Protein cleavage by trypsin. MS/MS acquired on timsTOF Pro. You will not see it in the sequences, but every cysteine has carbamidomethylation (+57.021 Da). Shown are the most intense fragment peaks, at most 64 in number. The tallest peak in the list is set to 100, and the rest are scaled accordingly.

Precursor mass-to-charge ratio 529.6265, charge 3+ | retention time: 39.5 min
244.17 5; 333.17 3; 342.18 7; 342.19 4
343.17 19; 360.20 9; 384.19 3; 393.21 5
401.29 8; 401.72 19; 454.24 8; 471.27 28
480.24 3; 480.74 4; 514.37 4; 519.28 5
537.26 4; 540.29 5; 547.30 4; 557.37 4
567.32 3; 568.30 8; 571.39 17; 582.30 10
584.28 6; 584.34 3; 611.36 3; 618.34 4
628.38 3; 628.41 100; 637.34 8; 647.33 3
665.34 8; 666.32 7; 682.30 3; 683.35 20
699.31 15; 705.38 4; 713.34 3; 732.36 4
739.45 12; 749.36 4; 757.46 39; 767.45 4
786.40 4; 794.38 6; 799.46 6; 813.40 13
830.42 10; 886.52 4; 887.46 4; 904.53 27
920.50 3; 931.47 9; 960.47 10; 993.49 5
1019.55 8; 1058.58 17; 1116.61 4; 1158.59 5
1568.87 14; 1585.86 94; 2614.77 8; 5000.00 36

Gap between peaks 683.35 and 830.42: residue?
Difference 147.07, in line with phenylalanine (F) (residue mass 147.07).

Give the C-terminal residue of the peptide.
Arginine, R.

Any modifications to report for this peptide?
Nope.

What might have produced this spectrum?
RGEKPDFEGGLIIR
Probability correct: 99%

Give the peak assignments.
628.41	y6
757.46	y7
471.27	b4
904.53	y8
683.35	b6
343.17	b3
571.39	y5
813.40	b7-NH3
739.45	y7-H2O
830.42	b7
401.29	y3
1019.55	y9
454.24	b4-NH3
665.34	b6-H2O
666.32	b6-NH3
342.18	b6++
1116.61	y10
514.37	y4
480.74	b8++ isotope
537.26	b10++
886.52	y8-H2O
480.24	b8++
333.17	b6-H2O++

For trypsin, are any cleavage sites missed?
1 (after R1).

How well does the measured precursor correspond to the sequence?
Calculation gives m/z 529.6265, hence an error of 0.0 ppm.

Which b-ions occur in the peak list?
b3, b4, b6, b7, b8 and b10.